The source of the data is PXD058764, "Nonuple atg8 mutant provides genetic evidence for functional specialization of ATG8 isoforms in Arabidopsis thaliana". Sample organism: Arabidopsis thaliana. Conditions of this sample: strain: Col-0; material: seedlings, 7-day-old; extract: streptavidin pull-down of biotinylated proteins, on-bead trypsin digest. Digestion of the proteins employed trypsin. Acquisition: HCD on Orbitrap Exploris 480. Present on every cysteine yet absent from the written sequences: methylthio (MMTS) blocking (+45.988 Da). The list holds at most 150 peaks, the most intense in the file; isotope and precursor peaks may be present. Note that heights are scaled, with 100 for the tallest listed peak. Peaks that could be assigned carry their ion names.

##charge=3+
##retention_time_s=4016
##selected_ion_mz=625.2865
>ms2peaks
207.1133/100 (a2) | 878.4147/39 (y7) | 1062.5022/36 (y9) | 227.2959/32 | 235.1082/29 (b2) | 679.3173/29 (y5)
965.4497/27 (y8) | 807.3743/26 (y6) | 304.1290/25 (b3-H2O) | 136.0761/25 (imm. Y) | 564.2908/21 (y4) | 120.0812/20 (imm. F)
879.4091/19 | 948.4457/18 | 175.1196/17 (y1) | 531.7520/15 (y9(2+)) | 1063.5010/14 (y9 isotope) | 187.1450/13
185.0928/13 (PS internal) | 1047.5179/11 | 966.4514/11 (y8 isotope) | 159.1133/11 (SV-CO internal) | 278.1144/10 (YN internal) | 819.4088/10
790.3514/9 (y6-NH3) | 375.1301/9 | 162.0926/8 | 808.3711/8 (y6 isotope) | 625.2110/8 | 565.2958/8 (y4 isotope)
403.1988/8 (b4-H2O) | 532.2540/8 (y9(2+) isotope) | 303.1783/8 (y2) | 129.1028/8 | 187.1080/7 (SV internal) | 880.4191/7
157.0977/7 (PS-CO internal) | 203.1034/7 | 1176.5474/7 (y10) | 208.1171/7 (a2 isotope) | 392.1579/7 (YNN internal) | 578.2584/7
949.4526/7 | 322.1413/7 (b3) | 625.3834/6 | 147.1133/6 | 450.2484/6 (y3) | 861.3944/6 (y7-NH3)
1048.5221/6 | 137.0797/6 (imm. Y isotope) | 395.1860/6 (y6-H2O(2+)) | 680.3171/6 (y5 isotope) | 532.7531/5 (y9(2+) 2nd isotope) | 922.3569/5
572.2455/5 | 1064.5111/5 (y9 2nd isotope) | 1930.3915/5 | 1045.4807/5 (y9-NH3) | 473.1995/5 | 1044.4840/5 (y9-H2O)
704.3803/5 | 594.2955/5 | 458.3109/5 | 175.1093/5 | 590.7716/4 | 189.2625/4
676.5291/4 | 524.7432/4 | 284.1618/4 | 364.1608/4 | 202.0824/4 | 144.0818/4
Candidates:
* SFSVYNNPSAQDNFQR [99%]
Explained intensity: 70%
Residues the ladder does not order: S1-F2, V4-N6